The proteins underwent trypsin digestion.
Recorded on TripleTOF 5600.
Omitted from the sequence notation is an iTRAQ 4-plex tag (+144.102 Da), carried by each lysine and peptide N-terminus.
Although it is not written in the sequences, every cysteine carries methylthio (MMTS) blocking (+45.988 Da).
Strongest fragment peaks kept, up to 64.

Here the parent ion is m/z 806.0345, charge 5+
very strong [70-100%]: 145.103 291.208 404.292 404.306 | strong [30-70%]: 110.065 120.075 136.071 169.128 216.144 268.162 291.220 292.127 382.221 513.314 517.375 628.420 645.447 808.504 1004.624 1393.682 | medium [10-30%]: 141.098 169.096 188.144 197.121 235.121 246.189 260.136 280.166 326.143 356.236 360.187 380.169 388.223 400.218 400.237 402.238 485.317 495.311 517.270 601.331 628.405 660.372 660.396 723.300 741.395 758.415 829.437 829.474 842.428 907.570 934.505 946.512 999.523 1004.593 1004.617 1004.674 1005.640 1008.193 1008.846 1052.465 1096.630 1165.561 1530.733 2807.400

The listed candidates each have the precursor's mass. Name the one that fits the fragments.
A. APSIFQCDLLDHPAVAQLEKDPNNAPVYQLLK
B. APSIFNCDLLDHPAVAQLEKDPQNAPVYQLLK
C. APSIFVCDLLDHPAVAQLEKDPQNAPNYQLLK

A, that is, APSIFQCDLLDHPAVAQLEKDPNNAPVYQLLK. Matches (b and y ions) = 16 for A, 11 for B and 9 for C.

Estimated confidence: confident
Peaks accounted for: 404.292 is y2, 517.375 is y3, 291.220 is y1, 216.144 is b1, 1004.624 is y7, 808.504 is y5, 645.447 is y4, 628.420 is y4-17, 513.314 is b4, 382.221 is b3-18, 1393.682 is b11, 495.311 is b4-18, 400.237 is b3, 517.270 is EKD internal, 485.317 is a4, 1052.465 is b8, 1530.733 is b12, 601.331 is PVYQL internal, 660.372 is b5, 758.415 is y12^2, 1165.561 is b9, 326.143 is PNN internal, 907.570 is y6